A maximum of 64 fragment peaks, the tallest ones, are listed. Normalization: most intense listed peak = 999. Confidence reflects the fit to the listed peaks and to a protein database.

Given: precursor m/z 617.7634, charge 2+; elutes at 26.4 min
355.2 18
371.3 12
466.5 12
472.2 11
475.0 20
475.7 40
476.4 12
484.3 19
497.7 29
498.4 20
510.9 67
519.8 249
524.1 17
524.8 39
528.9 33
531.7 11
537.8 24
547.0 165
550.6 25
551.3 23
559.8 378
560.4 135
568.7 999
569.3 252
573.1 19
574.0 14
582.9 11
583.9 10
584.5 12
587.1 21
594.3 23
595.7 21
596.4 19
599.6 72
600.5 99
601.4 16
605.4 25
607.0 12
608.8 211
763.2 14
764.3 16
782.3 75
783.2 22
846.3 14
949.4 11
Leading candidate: VSVS(+79.97)PGRTS(+79.97)GK
P(correct): 0.60
Close rivals: VSVS(+79.97)PGRT(+79.97)SGK (0.40)
Protein match: Serine/arginine repetitive matrix protein 1 (Srrm1, Q52KI8) | Residues: 426-436
Interpreted peaks for the leading candidate:
b4-H3PO4 355.2
y9++ 524.8
precursor-H3PO4++ 568.7
precursor-H2O++ 608.8
y7 782.3
y7 M+1 783.2

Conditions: Biological source: Mus musculus. Cleaved with trypsin. Spectra were recorded on LTQ Orbitrap using CID fragmentation. Fragment masses are of low resolution, good to about 0.5 m/z.